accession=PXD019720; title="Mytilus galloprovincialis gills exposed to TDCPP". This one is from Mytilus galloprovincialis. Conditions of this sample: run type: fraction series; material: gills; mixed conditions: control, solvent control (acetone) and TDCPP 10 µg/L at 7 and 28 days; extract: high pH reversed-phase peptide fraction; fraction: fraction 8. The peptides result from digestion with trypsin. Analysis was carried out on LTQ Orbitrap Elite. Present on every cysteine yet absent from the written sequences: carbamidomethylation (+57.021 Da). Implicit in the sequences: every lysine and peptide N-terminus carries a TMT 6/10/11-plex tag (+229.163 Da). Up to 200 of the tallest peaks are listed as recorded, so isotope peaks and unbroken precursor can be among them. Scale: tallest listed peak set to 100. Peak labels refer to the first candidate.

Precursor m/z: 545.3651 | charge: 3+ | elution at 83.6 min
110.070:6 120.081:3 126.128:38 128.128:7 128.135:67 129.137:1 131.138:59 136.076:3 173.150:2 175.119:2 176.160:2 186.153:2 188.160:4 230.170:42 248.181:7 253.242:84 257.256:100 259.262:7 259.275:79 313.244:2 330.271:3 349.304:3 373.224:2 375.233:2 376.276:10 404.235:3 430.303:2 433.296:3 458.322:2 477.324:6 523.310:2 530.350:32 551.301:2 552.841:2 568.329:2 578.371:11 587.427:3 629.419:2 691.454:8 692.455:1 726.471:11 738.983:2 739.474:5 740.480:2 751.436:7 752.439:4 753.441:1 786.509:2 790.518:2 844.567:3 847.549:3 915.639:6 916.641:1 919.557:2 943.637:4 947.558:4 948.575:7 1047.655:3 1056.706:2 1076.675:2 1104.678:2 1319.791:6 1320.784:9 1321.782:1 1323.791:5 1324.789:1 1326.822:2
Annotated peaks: 376.28 y1 | 477.32 y2 | 578.37 y3 | 691.45 y4 | 790.52 y5 | 847.55 y6 | 948.58 y7 | 1047.66 y8 | 587.43 b1 | 844.57 b4 | 943.64 b5 | 1056.71 b6 | 915.64 a5 | 230.17 intact tag | 126.13 reporter ion | 128.13 reporter ion | 128.14 reporter ion | 129.14 reporter ion | 131.14 reporter ion | 692.46 y4 M+1 | 916.64 a5 M+1
Proposed sequence: KVTGVITTK (90%)
Modified residues: only the fixed ones
Chemical formula: C66[13C]12H139N14[15N]3O19
Theoretical neutral mass: 1633.0747 Da
Precursor mass error: -0.7 ppm
Backbone bonds with an ion: 8 of 8
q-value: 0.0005
Protein: Oxysterol-binding protein 1 (MGAL_10B045262, A0A8B6HD93)
Position in protein: 100-108
Protein's organism: Mytilus galloprovincialis
Neutral mass: 1633.073 Da
Probable co-eluting peptide: SSFKPVPGK (3+), giving 404.24 b2 | 433.30 y2 | 530.35 y3 | 551.30 b3 | 629.42 y4 | 726.47 y5 | 1104.68 b6